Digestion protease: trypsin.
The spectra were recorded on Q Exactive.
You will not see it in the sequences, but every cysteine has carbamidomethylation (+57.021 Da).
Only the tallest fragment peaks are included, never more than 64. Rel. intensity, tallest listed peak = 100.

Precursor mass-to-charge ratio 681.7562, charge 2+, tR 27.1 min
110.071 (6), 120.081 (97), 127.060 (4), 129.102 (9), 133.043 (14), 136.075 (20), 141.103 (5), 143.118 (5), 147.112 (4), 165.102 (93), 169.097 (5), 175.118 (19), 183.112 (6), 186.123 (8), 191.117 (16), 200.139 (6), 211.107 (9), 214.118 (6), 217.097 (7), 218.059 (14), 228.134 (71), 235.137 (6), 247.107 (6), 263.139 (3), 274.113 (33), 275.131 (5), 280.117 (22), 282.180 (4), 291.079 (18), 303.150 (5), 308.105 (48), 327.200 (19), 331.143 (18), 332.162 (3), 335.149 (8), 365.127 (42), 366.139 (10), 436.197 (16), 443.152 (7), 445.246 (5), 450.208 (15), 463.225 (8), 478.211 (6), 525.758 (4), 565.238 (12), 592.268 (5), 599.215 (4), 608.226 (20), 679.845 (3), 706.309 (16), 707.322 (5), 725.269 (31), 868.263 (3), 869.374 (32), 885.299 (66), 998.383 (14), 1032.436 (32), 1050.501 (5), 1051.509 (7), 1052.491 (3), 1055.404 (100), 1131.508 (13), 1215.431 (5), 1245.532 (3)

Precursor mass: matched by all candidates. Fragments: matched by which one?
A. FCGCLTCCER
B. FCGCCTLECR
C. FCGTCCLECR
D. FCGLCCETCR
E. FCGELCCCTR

D.

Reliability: almost certain
Fragment annotation:
120.08  Imm-F
133.04  Imm-C(cam)
175.12  y1
218.06  CG internal
308.11  b2
331.14  CGL internal
335.15  y2
365.13  b3
436.20  y3
443.15  y6^2
478.21  b4
565.24  y4
599.22  y9-18^2
608.23  y9^2
725.27  y5
885.30  y6
998.38  y7
1055.40  y8
1215.43  y9